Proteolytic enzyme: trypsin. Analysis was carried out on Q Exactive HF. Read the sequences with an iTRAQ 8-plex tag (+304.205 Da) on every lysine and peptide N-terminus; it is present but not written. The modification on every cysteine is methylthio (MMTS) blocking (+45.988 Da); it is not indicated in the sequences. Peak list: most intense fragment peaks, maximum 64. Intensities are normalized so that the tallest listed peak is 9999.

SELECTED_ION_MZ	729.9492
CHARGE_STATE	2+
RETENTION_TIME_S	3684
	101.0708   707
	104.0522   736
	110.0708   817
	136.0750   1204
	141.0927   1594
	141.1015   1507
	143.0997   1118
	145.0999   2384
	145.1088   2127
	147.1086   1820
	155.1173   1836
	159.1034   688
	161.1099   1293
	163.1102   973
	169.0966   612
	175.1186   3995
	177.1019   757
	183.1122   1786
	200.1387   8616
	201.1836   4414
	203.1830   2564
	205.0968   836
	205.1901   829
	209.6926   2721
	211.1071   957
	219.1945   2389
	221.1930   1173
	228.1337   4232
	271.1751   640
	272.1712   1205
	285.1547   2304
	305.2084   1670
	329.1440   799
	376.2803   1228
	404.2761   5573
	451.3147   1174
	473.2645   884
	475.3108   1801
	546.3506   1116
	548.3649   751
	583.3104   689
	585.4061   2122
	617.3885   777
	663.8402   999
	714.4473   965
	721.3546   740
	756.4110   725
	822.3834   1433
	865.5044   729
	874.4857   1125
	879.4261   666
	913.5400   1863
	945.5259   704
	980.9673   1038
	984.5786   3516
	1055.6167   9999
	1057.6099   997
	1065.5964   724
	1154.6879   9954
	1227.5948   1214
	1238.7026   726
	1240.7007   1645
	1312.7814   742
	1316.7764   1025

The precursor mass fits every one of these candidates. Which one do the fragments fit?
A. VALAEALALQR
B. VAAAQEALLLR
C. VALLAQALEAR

B. For the b and y ions, the match counts are 5 for A, 12 for B and 5 for C.

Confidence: 99%
Fragment annotation:
- 101.0708: Imm-Q
- 175.1186: y1
- 271.1751: y2-NH3
- 305.2084: cleaved tag
- 329.1440: int(AQE)
- 376.2803: a1
- 404.2761: b1
- 475.3108: b2
- 546.3506: b3
- 585.4061: y5
- 617.3885: b4
- 714.4473: y6
- 874.4857: b6
- 913.5400: y8
- 945.5259: b7
- 984.5786: y9
- 1055.6167: y10